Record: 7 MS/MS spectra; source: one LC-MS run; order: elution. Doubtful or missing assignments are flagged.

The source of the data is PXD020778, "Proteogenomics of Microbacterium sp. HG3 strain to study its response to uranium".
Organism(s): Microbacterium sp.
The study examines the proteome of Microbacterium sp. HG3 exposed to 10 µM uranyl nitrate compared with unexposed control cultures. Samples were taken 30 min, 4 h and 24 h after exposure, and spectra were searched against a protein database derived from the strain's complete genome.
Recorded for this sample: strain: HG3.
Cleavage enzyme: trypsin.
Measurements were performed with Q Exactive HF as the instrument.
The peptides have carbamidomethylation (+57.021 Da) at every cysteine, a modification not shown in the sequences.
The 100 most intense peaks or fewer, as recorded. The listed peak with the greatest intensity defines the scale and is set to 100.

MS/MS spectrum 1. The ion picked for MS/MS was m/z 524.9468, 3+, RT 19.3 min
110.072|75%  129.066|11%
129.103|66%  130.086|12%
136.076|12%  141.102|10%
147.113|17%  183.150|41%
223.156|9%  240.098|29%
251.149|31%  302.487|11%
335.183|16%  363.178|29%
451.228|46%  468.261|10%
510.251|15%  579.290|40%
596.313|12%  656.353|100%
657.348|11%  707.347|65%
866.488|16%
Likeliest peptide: HLAEQQPLPAGHFK (fairly confident, 90%)
Peaks accounted for:
- 147.113: y1
- 656.353: y6
- 866.488: y8
- 251.149: b2
- 451.228: b4
- 579.290: b5
- 707.347: b6
- 129.103: y1-18
- 130.086: y1-17
- 223.156: a2
- 129.066: internal-AG
- 363.178: internal-PAGH
- 110.072: immonium H

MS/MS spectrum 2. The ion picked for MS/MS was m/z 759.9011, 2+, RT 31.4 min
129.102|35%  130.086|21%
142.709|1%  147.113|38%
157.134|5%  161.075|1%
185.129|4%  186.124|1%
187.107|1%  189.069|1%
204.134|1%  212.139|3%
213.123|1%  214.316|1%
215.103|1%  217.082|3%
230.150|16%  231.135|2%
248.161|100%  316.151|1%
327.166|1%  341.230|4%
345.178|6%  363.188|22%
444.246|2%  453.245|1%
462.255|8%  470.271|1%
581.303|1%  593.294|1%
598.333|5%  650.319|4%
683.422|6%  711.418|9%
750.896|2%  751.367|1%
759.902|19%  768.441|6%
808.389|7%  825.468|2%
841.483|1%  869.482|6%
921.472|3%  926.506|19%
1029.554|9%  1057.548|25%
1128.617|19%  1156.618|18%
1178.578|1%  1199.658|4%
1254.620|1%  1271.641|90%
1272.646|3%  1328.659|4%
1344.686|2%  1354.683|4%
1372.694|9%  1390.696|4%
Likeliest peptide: ALREQLGTGMVDTK (confident, 99%)
Peaks accounted for:
- 147.113: y1
- 248.161: y2
- 363.188: y3
- 462.255: y4
- 593.294: y5
- 650.319: y6
- 751.367: y7
- 808.389: y8
- 921.472: y9
- 1178.578: y11
- 185.129: b2
- 341.230: b3
- 470.271: b4
- 598.333: b5
- 711.418: b6
- 768.441: b7
- 869.482: b8
- 926.506: b9
- 1057.548: b10
- 1156.618: b11
- 1271.641: b12
- 1372.694: b13
- 129.102: y1-18
- 130.086: y1-17
- 230.150: y2-18
- 231.135: y2-17
- 345.178: y3-18
- 444.246: y4-18
- 453.245: b4-17
- 581.303: b5-17
- 1254.620: b12-17
- 1354.683: b13-18
- 157.134: a2
- 683.422: a6
- 1029.554: a10
- 1128.617: a11
- 750.896: p-18^2+
- 759.902: p^2+
- 161.075: internal-GM-28
- 187.107: internal-VD-28
- 189.069: internal-GM
- 215.103: internal-VD
- 217.082: internal-DT
- 316.151: internal-VDT
- 1272.646: b12 iso1

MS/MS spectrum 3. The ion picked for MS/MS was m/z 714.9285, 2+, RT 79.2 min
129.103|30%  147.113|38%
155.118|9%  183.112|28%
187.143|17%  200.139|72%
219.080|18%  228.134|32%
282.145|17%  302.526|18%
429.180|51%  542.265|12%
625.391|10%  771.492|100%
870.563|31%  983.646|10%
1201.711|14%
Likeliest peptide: QVAM[+15.9949]LVPTTLLVK (fairly confident, 90%)
Peaks accounted for:
- 147.113: y1
- 771.492: y7
- 870.563: y8
- 983.646: y9
- 1201.711: y11
- 228.134: b2
- 129.103: y1-18
- 282.145: b3-17
- 429.180: b4-17
- 542.265: b5-17
- 200.139: a2
- 219.080: internal-AM[+15.9949]
- 625.391: internal-PTTLLV

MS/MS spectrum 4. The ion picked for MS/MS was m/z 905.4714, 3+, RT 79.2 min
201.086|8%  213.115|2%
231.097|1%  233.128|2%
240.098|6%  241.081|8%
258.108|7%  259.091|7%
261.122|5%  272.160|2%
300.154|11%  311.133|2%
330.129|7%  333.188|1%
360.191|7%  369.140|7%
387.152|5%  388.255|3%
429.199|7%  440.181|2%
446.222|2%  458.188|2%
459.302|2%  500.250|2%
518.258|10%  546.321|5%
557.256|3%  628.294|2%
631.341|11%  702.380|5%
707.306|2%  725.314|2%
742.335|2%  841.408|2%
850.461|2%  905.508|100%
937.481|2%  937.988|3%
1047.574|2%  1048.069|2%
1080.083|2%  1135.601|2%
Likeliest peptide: VAEEQANVLIQNAAVQADRLM[+15.9949]TSAR (fairly confident, 90%)
Peaks accounted for:
- 333.188: y3
- 850.461: y7
- 937.481: y17^2+
- 300.154: b3
- 429.199: b4
- 557.256: b5
- 628.294: b6
- 742.335: b7
- 841.408: b8
- 725.314: b7-17
- 272.160: a3
- 330.129: internal-AEE
- 369.140: internal-EEQ-18
- 387.152: internal-EEQ
- 458.188: internal-AEEQ
- 937.988: y17^2+ iso1

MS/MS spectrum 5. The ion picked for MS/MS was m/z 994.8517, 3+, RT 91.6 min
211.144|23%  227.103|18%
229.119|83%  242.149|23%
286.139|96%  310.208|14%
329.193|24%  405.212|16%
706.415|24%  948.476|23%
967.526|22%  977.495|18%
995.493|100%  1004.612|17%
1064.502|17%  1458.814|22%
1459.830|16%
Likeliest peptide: DLGFPGFPEPTHSAAPEIDGLKPYVTVK (tentative, 60%)
Peaks accounted for:
- 706.415: y6
- 1004.612: y9
- 1458.814: y13
- 229.119: b2
- 286.139: b3
- 227.103: internal-PE

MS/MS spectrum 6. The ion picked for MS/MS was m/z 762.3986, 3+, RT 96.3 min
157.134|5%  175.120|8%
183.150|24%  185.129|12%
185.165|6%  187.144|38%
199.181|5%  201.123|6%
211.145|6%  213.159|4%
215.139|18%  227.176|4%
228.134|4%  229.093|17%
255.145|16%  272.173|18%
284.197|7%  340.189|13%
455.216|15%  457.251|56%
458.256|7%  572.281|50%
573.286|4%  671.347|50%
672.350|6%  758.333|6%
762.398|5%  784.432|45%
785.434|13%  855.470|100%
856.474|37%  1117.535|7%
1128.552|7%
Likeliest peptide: LTPLEDSFSINNVALVDGQPR (fairly confident, 90%)
Peaks accounted for:
- 175.120: y1
- 272.173: y2
- 457.251: y4
- 572.281: y5
- 671.347: y6
- 784.432: y7
- 855.470: y8
- 215.139: b2
- 255.145: y2-17
- 187.144: a2
- 284.197: a3
- 762.398: p^3+
- 157.134: internal-AL-28
- 183.150: internal-PL-28
- 185.129: internal-AL
- 185.165: internal-LV-28
- 201.123: internal-SI
- 211.145: internal-PL
- 213.159: internal-LV
- 228.134: internal-IN
- 229.093: internal-NN
- 340.189: internal-PLE
- 455.216: internal-PLED
- 458.256: y4 iso1
- 573.286: y5 iso1
- 672.350: y6 iso1
- 785.434: y7 iso1
- 856.474: y8 iso1

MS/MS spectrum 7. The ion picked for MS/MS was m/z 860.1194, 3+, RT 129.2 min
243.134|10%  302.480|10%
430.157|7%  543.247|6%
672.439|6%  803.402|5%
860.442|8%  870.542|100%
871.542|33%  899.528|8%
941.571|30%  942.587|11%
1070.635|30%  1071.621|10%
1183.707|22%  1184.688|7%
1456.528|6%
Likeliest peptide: GADDAIFLSSDGFVLEAPTASLILR (fairly confident, 90%)
Peaks accounted for:
- 672.439: y6
- 870.542: y8
- 941.571: y9
- 1070.635: y10
- 1183.707: y11
- 430.157: b5
- 543.247: b6
- 803.402: b8
- 243.134: internal-LE
- 871.542: y8 iso1